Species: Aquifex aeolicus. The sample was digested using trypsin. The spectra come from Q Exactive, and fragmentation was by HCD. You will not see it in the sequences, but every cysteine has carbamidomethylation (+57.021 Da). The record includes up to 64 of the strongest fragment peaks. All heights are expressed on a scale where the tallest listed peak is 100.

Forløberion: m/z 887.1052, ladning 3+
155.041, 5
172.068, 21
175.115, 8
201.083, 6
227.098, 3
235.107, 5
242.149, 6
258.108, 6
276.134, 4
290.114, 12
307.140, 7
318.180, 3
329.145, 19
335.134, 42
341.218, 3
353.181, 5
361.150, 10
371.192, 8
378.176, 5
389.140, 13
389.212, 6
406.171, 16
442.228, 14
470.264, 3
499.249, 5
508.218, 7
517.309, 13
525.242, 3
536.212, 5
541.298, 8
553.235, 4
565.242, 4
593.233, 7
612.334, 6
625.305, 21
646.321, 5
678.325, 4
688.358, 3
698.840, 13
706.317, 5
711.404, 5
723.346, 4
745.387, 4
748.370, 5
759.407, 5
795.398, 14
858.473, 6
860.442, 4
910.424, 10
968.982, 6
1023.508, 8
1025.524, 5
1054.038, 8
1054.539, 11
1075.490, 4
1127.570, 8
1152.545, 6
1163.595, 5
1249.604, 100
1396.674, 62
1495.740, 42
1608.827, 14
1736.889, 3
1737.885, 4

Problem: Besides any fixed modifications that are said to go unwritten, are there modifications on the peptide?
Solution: No modifications to list.

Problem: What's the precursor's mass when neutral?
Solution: The m/z less the proton mass (1.00728), all multiplied by 3, is 2658.294 Da.

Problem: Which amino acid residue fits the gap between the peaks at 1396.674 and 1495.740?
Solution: For a gap of 99.066, the match is valine (V), with residue mass 99.068.

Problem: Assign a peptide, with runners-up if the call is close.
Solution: GNYAFGIAEQIVFPEIDYDKVDR
Probability: 99%
Not ruled out: none

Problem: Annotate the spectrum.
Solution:
y3: 389.212
y4: 517.309
y6: 795.398
y7: 910.424
y8: 1023.508
y9: 1152.545
y10: 1249.604
y10++: 625.305
y11: 1396.674
y11++: 698.840
y12: 1495.740
y12++: 748.370
y13: 1608.827
y14: 1736.889
y16++: 968.982
y17++: 1025.524
y18++: 1054.038
y19++: 1127.570
b3: 335.134
b4: 406.171
b5: 553.235
b7: 723.346
b4-NH3: 389.140
b5-NH3: 536.212
b6-NH3: 593.233
b7-NH3: 706.317
a3: 307.140
a4: 378.176
a5: 525.242
internal YA: 235.107
internal QI: 242.149
internal EQ: 258.108
internal AFG: 276.134
internal FGI: 318.180
internal AEQ: 329.145
internal QIV: 341.218
internal EQI-H2O: 353.181
internal EQI: 371.192
internal IAEQ: 442.228
internal EQIV: 470.264
y18++ iso1: 1054.539
y14 iso1: 1737.885

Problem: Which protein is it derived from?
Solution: Large ribosomal subunit protein uL5 (rplE, O67568), residues 134 to 156.

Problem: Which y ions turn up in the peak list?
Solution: y3, y4, y6, y7, y8, y9, y10, y11, y12, y13, y14, y16, y17, y18 and y19.

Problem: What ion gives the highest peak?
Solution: It is y10 at m/z 1249.604: the last 10 residues (PEIDYDKVDR), charge 1+.